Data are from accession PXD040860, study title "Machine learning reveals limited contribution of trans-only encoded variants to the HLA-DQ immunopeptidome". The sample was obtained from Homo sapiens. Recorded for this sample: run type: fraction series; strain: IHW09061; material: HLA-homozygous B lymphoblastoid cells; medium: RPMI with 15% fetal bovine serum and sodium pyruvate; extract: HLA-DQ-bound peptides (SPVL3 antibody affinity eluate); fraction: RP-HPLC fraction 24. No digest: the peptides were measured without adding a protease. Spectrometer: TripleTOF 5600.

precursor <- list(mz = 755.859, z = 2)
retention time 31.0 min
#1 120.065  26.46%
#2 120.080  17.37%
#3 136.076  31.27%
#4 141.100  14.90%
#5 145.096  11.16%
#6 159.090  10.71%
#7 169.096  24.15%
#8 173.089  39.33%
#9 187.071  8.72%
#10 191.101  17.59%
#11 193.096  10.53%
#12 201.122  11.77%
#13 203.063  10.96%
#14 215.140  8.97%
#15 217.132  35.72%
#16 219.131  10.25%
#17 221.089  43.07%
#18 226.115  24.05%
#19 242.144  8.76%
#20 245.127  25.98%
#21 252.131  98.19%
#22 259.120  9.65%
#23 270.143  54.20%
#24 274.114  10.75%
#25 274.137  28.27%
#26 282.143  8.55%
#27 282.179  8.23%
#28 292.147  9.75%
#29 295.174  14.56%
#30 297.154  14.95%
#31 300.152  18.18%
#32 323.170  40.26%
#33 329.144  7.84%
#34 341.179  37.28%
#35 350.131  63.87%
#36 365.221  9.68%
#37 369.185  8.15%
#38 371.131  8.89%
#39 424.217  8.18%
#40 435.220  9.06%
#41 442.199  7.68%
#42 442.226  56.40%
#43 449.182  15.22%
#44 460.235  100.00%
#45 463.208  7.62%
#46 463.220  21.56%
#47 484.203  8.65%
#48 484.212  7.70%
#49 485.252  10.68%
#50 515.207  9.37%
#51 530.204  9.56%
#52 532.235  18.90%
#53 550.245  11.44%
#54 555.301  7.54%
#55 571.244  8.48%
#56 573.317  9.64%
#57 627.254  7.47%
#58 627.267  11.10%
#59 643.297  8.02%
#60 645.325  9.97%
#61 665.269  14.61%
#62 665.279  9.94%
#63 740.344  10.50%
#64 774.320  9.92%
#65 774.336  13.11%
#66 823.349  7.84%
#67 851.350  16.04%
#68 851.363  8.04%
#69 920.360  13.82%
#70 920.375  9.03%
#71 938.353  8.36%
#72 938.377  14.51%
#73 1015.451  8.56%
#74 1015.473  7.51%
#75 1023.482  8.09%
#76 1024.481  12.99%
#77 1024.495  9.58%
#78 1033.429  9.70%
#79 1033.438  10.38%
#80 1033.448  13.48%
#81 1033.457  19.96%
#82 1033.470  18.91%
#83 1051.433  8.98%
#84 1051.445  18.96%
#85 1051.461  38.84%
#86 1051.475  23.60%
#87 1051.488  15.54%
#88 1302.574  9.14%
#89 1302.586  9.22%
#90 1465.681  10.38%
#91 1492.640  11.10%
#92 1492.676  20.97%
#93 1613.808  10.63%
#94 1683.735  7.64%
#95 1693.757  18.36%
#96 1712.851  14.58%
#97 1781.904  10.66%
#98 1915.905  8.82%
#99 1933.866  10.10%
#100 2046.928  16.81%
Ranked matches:
  YGELSDWSLPATAT: confident
PTMs: none | Formula: C68H99N15O24 | Theoretical neutral mass: 1509.6987 Da | Share of listed intensity explained: 49% | Cleavages seen: 11 of 13 | Source protein: Interleukin-27 subunit beta (EBI3, Q14213) | Protein positions: 211-224 | Organism: Homo sapiens | Measured neutral mass: 1509.703 Da
Matched peaks: y1+ (120.065), y2+ (191.101), y3+ (292.147), y5+ (460.235), y6+ (573.317), b2+ (221.089), b3+ (350.131), b4+ (463.220), b5+ (550.245), b6+ (665.279), b7+ (851.350), b8+ (938.377), b9+ (1051.475), y2-H2O+ (173.089), y3-H2O+ (274.137), y5-H2O+ (442.226), y6-H2O+ (555.301), b5-H2O+ (532.235), b8-H2O+ (920.375), b9-H2O+ (1033.457), b12-H2O+ (1302.586), a2+ (193.096), a4+ (435.220), a7+ (823.349), internal PAT-H2O (252.131), internal PAT (270.143), internal GEL-H2O (282.143), internal LPA (282.179), internal GEL (300.152), internal PATA (341.179), Imm-Y (136.076), Imm-W (159.090)